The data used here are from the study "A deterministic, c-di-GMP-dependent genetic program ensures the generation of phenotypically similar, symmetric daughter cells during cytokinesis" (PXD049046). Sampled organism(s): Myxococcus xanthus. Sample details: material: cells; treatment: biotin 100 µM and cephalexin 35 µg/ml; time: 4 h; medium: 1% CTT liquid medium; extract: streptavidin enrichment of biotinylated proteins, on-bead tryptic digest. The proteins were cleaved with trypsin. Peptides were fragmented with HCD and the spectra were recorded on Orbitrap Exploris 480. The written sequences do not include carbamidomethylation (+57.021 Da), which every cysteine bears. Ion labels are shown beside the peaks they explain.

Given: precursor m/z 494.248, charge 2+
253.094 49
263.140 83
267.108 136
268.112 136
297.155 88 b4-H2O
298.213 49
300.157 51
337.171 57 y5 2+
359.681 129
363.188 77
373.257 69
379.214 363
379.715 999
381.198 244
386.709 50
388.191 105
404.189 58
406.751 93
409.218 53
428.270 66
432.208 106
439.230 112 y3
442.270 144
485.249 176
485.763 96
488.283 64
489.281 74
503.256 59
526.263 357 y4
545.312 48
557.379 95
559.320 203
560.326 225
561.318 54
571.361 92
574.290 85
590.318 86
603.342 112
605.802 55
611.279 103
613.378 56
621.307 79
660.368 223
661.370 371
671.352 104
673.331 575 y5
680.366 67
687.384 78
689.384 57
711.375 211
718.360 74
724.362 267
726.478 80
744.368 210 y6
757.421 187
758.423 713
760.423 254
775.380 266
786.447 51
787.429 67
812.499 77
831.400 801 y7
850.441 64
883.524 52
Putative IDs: {"GVSAFSYTR": 0.99}
Mods: none | Elemental formula: C44H66N12O14 | Monoisotopic mass: 986.4821 Da | Intensity explained: 21% | Bonds covered: 5 of 8 | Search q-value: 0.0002 | Neutral mass: 986.481 Da
Apparently also in the isolation window: DIPTADVVR, 2+, precursor 493.27. Ions: 373.257 = y3, 488.283 = y4, 559.320 = y5, 660.368 = y6, 757.421 = y7